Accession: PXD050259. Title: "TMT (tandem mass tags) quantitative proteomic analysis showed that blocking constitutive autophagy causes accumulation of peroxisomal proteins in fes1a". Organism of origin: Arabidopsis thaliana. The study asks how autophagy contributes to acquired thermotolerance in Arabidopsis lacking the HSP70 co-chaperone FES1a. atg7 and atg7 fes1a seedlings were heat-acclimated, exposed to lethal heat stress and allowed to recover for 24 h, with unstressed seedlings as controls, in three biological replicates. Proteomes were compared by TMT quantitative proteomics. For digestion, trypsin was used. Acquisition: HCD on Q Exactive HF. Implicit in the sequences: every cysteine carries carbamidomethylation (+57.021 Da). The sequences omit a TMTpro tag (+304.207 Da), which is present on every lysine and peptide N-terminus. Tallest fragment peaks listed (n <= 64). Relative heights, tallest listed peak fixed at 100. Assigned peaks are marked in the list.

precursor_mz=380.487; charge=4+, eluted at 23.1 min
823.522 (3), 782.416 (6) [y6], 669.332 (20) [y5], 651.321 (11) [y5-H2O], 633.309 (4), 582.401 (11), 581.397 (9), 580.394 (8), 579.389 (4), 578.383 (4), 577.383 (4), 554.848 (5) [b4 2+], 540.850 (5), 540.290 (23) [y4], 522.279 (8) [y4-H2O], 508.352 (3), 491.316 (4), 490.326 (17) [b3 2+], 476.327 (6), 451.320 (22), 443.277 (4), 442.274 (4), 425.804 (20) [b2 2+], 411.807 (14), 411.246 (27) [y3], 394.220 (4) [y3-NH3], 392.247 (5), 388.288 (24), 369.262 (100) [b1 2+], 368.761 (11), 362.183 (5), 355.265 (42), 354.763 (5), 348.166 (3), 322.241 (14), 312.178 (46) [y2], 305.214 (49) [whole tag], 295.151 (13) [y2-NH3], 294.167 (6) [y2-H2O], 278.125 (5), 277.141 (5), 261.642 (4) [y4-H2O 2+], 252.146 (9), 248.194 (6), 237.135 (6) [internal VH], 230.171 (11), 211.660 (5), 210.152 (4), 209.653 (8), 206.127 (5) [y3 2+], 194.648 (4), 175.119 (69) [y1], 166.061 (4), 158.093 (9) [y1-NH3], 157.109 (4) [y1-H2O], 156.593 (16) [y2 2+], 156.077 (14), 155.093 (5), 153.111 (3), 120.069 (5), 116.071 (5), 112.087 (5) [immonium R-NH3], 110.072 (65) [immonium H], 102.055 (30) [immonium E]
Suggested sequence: KIEEVHR
Estimated confidence: high, 99%
Molecular formula: C55[13C]14H117N15[15N]4O18
Theoretical neutral mass: 1517.9175 Da
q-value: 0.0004
Order not shown by the fragments: none